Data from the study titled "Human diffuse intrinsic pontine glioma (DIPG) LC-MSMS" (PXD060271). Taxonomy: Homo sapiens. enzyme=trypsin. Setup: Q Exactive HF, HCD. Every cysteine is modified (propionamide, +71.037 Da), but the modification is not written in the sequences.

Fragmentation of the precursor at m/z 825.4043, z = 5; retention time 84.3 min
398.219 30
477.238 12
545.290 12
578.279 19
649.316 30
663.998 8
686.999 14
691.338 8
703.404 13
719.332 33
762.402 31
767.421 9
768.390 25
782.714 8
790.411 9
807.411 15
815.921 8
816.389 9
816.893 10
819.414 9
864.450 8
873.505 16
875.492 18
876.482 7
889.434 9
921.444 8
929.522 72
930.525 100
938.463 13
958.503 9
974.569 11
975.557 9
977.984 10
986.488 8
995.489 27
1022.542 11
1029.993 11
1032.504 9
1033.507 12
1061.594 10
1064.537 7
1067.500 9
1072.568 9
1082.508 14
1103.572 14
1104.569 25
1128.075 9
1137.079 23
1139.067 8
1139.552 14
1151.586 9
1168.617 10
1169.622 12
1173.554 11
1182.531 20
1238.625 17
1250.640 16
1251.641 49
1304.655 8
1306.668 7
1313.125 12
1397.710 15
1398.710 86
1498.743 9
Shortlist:
* SNTTSKPSHLVDAHTAEVNCLSFNPYSEFILATGSADK, probability 0.90
Chemical formula: C179H276N48O62S
Intensity explained: 24%
Bonds covered: 13 of 37
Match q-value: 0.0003
Protein's organism: Homo sapiens
Order not fixed by the main ion series: S1-V18, S22-N24, P25-Y26, G34-K38
Assignments:
- y5, 477.238
- y6, 578.279
- y7, 649.316
- b19(3+), 663.998
- y8, 762.402
- y9, 875.492
- b18(2+), 938.463
- b19-H2O(2+), 986.488
- b19(2+), 995.489
- y10, 1022.542
- y19(2+), 1067.500
- b20(2+), 1082.508
- b21(2+), 1139.067
- y11, 1151.586
- b22-H2O(2+), 1173.554
- y12, 1238.625
- b24(2+), 1313.125
- y14, 1498.743